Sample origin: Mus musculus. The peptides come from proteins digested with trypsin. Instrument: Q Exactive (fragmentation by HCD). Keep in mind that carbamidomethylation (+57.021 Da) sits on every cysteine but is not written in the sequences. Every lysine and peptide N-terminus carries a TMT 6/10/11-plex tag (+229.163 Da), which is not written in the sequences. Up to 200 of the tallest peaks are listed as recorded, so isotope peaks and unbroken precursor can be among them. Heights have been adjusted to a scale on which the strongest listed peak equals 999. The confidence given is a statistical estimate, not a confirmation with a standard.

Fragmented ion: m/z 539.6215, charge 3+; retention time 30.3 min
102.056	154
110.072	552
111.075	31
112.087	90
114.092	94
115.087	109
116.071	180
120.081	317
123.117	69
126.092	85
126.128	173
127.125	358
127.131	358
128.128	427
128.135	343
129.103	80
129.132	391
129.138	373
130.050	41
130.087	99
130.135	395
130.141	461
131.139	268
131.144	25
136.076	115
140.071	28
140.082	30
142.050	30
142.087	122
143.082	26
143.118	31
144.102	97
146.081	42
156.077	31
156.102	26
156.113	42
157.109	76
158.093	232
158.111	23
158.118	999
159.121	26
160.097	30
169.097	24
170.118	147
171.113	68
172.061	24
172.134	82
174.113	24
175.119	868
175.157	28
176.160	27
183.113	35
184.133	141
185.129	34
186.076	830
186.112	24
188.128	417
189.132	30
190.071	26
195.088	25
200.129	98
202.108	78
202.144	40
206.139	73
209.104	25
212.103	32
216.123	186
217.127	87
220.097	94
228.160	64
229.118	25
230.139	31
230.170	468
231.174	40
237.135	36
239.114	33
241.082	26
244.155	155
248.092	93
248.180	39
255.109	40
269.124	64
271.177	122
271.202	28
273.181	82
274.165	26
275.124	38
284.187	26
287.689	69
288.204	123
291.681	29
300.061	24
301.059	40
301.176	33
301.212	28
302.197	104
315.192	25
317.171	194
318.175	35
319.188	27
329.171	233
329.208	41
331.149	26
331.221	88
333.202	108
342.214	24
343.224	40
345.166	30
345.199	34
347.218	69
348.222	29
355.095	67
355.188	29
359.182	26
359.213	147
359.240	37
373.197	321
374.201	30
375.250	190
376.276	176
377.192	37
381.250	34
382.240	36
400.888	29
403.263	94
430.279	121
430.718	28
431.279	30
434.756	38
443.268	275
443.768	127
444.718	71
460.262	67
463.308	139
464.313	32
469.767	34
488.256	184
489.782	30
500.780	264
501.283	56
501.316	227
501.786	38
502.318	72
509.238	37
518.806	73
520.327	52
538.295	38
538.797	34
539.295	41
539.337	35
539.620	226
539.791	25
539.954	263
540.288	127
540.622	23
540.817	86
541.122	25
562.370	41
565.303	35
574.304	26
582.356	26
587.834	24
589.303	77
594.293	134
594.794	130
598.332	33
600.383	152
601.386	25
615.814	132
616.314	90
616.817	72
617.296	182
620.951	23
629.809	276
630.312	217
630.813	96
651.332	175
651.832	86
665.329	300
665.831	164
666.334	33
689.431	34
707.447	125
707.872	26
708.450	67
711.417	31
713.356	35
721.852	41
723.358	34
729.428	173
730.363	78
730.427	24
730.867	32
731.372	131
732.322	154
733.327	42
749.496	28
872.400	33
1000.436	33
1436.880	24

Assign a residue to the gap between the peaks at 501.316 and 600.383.
Peak-to-peak difference 99.067; matches valine (V), residue mass 99.068.

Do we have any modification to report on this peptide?
No modification to report.

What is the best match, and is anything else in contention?
EEEDREVAAAIR
How sure: secure

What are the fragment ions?
102.056: Imm-E, 112.087: Imm-R-NH3, 126.128: reporter ion, 127.125: reporter ion, 127.131: reporter ion, 128.128: reporter ion, 128.135: reporter ion, 129.132: reporter ion, 129.138: reporter ion, 130.135: reporter ion, 130.141: reporter ion, 131.139: reporter ion, 131.144: reporter ion, 157.109: y1-H2O, 158.093: y1-NH3, 158.111: y1-H2O+i, 175.119: y1, 230.170: cleaved tag, 231.174: cleaved tag+i, 271.177: y2-NH3, 288.204: y2, 331.221: a1, 342.214: y3-NH3, 359.213: b1, 359.240: y3, 430.279: y4, 431.279: y4+i, 434.756: y8-NH3²⁺, 443.268: y8²⁺, 443.768: y8²⁺+i, 444.718: b5²⁺, 460.262: a2, 488.256: b2, 500.780: y9²⁺, 501.283: y9²⁺+i, 501.316: y5, 501.786: y9²⁺+2i, 502.318: y5+i, 509.238: b6²⁺, 539.620: parent³⁺, 539.954: parent³⁺+i, 540.288: parent³⁺+2i, 540.622: parent³⁺+3i, 565.303: y10²⁺, 589.303: a3, 594.293: b8²⁺, 594.794: b8²⁺+i, 600.383: y6, 601.386: y6+i, 617.296: b3, 629.809: b9²⁺, 630.312: b9²⁺+i, 630.813: b9²⁺+2i, 665.329: b10²⁺, 665.831: b10²⁺+i, 666.334: b10²⁺+2i, 711.417: y7-H2O, 713.356: b11-NH3²⁺, 729.428: y7, 730.427: y7+i, 732.322: b4, 733.327: b4+i, 1000.436: b6-NH3

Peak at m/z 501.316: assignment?
The ion at m/z 501.316 is y5, corresponding to the last 5 residues (AAAIR), charge 1+.

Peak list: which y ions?
y1, y2, y3, y4, y5, y6, y7, y8, y9 and y10.

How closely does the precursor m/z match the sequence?
Calc. m/z 539.6196, error +3.6 ppm.

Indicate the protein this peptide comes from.
E3 ubiquitin-protein ligase ZNF598 (Znf598, Q80YR4), residues 337 to 348.